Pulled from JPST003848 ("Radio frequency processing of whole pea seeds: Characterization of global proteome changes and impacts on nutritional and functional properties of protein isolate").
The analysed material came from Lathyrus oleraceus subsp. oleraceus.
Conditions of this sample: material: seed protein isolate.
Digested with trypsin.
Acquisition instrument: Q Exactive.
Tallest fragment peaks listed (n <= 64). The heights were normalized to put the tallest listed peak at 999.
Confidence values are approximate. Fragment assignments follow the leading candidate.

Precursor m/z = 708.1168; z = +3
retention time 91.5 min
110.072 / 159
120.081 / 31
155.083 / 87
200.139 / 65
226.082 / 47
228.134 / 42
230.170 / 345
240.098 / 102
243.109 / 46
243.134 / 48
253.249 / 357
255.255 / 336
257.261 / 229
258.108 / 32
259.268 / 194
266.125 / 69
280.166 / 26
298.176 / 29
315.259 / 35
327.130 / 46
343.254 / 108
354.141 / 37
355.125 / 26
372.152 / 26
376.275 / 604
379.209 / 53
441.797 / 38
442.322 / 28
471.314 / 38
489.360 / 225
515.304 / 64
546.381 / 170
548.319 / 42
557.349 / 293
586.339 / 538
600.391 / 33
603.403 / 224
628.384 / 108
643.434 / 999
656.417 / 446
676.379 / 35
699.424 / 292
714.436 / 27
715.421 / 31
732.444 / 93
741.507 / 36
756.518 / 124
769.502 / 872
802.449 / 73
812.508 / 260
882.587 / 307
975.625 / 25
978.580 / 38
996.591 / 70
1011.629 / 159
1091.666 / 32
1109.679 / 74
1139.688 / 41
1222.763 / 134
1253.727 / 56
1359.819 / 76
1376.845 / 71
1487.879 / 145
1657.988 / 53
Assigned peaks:
mz,ion
376.275,y1 +K(+229.16)
489.360,y2 +I
546.381,y3 +G
643.434,y4 +P
756.518,y5 +I
343.254,b1 +(+229.16)-I
442.322,b2 +V
557.349,b3 +D
656.417,b4 +V
769.502,b5 +L
882.587,b6 +I
1011.629,b7 +E
1139.688,b8 +Q
1253.727,b9 +N
315.259,a1
741.507,a5
155.083,internal PG
200.139,internal NI-CO
228.134,internal NI
240.098,internal EQ-H2O
243.109,internal QN
243.134,internal IE
258.108,internal EQ
354.141,internal EQN-H2O
372.152,internal EQN
230.170,intact tag
Match: (+229.16)-IVDVLIEQNIIPGIK(+229.16)
How sure: 99%
Modified residues: a TMT 6/10/11-plex tag on the N-terminus and a TMT 6/10/11-plex tag on K15
Error: +5.0 ppm
Explained intensity: 56%
Order not fixed by the main ion series: none
Probable co-eluting peptide: (+229.16)-LQDILPSIIHQLGPDNLENLK(+229.16) [z=4] - b2 471.314, b3 586.339, y3 603.403, b4 699.424, y4 732.444, b5 812.508, b7 996.591, b8 1109.679, b9 1222.763, b10 1359.819, b11 1487.879, b13 1657.988